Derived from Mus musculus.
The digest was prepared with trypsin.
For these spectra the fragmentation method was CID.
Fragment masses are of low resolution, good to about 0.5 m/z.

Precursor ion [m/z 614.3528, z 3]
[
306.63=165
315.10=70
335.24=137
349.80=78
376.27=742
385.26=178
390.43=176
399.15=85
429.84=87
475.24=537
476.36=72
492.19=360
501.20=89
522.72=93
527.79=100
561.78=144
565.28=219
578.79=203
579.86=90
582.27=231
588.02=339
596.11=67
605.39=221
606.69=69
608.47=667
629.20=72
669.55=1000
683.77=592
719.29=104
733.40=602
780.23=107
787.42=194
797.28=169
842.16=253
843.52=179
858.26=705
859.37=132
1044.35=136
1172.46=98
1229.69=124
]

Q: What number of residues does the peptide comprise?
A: 13 amino acid residues.

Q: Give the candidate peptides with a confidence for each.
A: (tmt)-SALQSAAWQGHVK(tmt) (0.99)

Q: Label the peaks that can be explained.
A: y(3)++ = 306.63, b(4)++ = 315.10, y(4)++ = 335.24, y(1) = 376.27, b(6)-H2O++ = 385.26, y(5)++ or y(9)-H2O+++ = 399.15, b(7)++ = 429.84, y(2) = 475.24, y(2) isotope = 476.36, y(6)++ = 492.19, b(3) = 501.20, b(8)++ = 522.72, y(7)++ = 527.79, prec-H2O+++ = 608.47, b(4) = 629.20, y(4) = 669.55, b(11)++ = 683.77, b(12)++ = 733.40, b(6) = 787.42, y(5) = 797.28, b(7) = 858.26, b(7) isotope = 859.37, b(8) = 1044.35, b(9) = 1172.46, b(10) = 1229.69